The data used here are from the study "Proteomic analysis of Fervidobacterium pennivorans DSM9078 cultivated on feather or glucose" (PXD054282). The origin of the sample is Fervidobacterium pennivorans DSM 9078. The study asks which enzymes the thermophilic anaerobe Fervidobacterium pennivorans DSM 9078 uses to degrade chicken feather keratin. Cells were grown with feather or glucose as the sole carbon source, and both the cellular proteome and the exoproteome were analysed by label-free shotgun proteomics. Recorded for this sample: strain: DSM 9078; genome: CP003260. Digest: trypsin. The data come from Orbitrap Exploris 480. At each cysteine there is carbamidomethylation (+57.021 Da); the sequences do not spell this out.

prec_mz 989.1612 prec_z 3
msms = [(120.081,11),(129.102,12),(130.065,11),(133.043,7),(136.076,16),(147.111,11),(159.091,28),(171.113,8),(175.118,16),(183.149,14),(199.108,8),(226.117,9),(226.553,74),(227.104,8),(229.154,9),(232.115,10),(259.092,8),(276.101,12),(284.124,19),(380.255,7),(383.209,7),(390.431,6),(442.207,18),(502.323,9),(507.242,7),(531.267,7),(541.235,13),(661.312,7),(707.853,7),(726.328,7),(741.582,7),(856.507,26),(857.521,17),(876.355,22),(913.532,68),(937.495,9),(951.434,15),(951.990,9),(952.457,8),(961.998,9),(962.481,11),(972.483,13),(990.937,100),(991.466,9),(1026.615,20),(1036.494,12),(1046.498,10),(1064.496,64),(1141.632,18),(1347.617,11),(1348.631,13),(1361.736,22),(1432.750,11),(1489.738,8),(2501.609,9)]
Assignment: KVFTCEEGIPEGWAGYDIGPASVELIK
Certainty: highly likely
Modified residues: only the fixed ones
Elemental formula: C135H205N31O42S
Mass error: +1.3 ppm
Matched intensity: 46%
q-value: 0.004
Protein's organism: Fervidobacterium pennivorans
Order not shown by the fragments: K1-G8, P10-G12, G15-Y16, P20-V23, E24-I26
Explained peaks: 913.532 (y9), 1064.496 (b9), 159.091 (imm W), 856.507 (y8), 1361.736 (y13), 1026.615 (y10), 284.124 (int. PEG), 1141.632 (y11), 136.076 (imm Y), 951.434 (b8), 1348.631 (b12 13C), 541.235 (int. PEGWA), 129.102 (y1-H2O), 120.081 (imm F), 1432.750 (y14), 1347.617 (b12), 147.111 (y1), 1046.498 (b9-H2O), 502.323 (y4), 226.117 (int. GPA), 133.043 (imm C(cam))